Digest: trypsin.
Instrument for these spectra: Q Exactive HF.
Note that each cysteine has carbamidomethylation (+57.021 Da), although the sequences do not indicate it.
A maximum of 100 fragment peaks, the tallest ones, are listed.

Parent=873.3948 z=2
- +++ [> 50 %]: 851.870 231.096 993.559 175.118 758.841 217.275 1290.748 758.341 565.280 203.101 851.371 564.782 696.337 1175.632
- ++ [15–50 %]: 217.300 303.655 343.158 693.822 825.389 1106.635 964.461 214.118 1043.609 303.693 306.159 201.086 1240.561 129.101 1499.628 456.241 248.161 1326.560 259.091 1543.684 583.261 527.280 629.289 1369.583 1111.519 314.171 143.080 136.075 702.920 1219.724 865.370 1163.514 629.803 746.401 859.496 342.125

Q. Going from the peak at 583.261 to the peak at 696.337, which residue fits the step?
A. The residue mass of leucine or isoleucine (L/I) is 113.084, which matches the gap of 113.076.

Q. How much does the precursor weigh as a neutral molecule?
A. First m/z − 1.00728, then × 2: 1744.775 Da.

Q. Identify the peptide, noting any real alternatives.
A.
* TEEEEFREIYNMR (99%)

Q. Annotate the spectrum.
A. imm Y 136.075 | y1 175.118 | a2 203.101 | b2 231.096 | y2 306.159 | b3-18 342.125 | y8^2+ 564.782 | y8^2+ iso1 565.280 | y4 583.261 | y10^2+ 693.822 | y5 696.337 | y11^2+ 758.341 | y11^2+ iso1 758.841 | y6 825.389 | y7-17 964.461 | y8-17 1111.519 | b9 1163.514 | y9-17 1240.561 | b10 1326.560

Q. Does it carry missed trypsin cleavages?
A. 1 missed, following R7.

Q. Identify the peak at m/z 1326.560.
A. mz=1326.560; ion=b10; description=the first 10 residues (TEEEEFREIY), charge 1+

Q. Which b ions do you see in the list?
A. b2, b9 and b10.